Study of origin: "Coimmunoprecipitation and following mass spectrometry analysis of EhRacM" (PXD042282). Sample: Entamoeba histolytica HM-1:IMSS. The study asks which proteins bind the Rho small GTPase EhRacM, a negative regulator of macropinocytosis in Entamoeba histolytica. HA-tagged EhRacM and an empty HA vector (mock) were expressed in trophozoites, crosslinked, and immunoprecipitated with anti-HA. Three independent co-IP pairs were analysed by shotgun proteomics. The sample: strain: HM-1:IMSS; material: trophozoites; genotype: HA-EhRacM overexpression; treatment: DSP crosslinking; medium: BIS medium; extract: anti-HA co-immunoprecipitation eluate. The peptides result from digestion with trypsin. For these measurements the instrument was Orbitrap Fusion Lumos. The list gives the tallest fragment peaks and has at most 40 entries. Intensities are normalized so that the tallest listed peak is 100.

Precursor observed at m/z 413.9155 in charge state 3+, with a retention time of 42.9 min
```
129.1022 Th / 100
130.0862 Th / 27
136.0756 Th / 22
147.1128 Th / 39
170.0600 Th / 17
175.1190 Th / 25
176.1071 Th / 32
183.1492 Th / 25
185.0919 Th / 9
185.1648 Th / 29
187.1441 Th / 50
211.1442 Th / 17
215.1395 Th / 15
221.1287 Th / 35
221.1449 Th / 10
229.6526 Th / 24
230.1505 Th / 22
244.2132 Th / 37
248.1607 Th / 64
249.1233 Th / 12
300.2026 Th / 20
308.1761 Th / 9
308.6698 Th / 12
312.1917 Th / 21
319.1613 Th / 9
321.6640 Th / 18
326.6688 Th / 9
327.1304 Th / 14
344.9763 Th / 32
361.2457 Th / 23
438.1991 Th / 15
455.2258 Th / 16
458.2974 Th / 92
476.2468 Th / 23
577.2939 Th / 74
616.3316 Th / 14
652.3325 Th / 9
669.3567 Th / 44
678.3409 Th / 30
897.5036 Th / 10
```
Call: TIKPDNIPLTK (confident, 99%)
Molecular formula: C56H98N14O17
Mass error: +1.0 ppm
Explained intensity: 52%
Bonds covered: 7 of 10
Protein: Gelsolin repeat protein, putative (EHI_009570, C4LZ32)
Observed mass: 1238.725 Da
Peak assignments: 129.1022 -> y1-H2O, 130.0862 -> y1-NH3, 147.1128 -> y1, 187.1441 -> a2, 215.1395 -> b2, 229.6526 -> y4++, 230.1505 -> y2-H2O, 248.1607 -> y2, 312.1917 -> internal PLT, 326.6688 -> b6-NH3++, 327.1304 -> internal PDN, 361.2457 -> y3, 455.2258 -> internal KPDN, 458.2974 -> y4, 652.3325 -> b6-NH3, 669.3567 -> b6, 897.5036 -> y8